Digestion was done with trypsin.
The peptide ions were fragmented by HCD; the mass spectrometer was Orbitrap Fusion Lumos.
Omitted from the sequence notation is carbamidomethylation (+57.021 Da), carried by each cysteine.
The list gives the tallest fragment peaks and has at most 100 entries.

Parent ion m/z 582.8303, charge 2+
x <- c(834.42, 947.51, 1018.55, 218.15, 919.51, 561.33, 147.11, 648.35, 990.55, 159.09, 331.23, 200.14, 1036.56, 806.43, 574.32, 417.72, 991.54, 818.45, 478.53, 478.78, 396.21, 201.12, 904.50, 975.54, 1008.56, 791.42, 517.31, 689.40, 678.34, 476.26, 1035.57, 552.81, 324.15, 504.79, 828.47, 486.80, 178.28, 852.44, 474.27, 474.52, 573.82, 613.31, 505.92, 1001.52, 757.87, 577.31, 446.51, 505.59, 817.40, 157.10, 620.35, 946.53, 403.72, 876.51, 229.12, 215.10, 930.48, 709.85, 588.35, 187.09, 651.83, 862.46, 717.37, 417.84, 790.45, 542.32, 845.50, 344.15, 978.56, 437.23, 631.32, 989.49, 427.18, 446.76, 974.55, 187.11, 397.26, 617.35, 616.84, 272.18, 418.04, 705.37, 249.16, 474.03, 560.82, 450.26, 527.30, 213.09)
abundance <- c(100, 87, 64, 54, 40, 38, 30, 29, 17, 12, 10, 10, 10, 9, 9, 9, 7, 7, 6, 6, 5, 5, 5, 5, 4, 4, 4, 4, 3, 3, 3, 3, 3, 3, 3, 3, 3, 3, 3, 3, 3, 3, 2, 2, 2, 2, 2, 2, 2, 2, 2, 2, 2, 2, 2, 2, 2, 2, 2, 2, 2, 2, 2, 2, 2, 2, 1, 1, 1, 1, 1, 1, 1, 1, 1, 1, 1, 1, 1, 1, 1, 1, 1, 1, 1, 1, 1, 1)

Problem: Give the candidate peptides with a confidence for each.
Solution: (carb)-LYRTAWIAK
Estimated confidence: good

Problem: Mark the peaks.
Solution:
- 834.42: b(6)+
- 947.51: b(7)+
- 1018.55: b(8)+
- 218.15: y(2)+
- 919.51: a(7)+
- 147.11: y(1)+
- 648.35: b(5)+
- 990.55: y(8)-H2O+
- 159.09: imm. W
- 331.23: y(3)+
- 200.14: y(2)-H2O+
- 806.43: a(6)+
- 574.32: parent-NH3++
- 417.72: b(6)++
- 991.54: y(8)-NH3+
- 201.12: y(2)-NH3+
- 1008.56: y(8)+
- 517.31: y(4)+
- 689.40: y(6)+
- 476.26: b(3)+
- 504.79: y(8)++
- 828.47: y(7)-NH3+
- 573.82: parent-H2O++
- 1001.52: b(8)-NH3+
- 577.31: b(4)+
- 817.40: b(6)-NH3+
- 157.10: b(1)+
- 620.35: a(5)+
- 930.48: b(7)-NH3+
- 588.35: y(5)+
- 845.50: y(7)+
- 631.32: b(5)-NH3+